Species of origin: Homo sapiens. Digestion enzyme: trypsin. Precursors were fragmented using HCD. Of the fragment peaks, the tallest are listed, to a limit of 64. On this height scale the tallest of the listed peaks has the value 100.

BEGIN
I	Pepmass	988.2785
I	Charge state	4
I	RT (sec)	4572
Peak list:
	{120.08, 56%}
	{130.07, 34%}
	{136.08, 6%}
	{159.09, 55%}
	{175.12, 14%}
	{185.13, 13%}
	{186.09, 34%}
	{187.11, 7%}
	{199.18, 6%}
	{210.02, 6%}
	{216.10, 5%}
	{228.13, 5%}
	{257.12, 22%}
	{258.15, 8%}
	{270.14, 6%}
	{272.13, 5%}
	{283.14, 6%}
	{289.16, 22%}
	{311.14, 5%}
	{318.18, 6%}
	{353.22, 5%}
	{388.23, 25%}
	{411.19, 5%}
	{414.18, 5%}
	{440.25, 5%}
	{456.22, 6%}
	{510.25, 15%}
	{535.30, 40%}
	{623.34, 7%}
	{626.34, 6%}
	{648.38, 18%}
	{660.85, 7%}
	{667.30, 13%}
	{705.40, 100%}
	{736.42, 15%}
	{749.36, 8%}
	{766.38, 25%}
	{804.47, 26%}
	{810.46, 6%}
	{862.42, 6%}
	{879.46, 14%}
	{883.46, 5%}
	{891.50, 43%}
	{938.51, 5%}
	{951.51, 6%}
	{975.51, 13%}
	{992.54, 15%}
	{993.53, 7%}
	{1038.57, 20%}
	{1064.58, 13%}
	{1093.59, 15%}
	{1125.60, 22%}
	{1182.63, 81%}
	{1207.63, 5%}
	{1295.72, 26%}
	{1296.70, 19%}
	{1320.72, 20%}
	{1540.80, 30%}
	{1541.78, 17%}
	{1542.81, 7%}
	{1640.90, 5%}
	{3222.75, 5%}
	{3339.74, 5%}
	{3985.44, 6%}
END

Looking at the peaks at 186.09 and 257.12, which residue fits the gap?
The distance between the peaks is 71.03, which fits the residue mass of alanine (A), 71.04.

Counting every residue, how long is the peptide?
Length: 38 residues.

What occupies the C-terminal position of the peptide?
R = arginine.

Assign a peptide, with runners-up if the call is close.
ANAPPSEVLLTNLWSLSVAIFSVGGMIGSFSVGLFVNR
P(correct): 0.99

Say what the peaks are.
120.08 -> imm F | 159.09 -> imm W | 175.12 -> y1+ | 185.13 -> int AI | 186.09 -> b2+ | 187.11 -> int SV | 216.10 -> int TN | 228.13 -> int NL | 257.12 -> b3+ | 258.15 -> int SVA | 272.13 -> y2-NH3+ | 283.14 -> int NAP | 289.16 -> y2+ | 318.18 -> int GLF | 388.23 -> y3+ | 411.19 -> int PPSE | 535.30 -> y4+ | 623.34 -> int PPSEVL | 648.38 -> y5+ | 667.30 -> b7+ | 705.40 -> y6+ | 749.36 -> b8-NH3+ | 766.38 -> b8+ | 804.47 -> y7+ | 862.42 -> b9-NH3+ | 879.46 -> b9+ | 891.50 -> y8+ | 975.51 -> b10-NH3+ | 992.54 -> b10+ | 1038.57 -> y9+ | 1093.59 -> b11+ | 1125.60 -> y10+ | 1182.63 -> y11+ | 1207.63 -> b12+ | 1295.72 -> y12+ | 1320.72 -> b13+ | 1540.80 -> y15+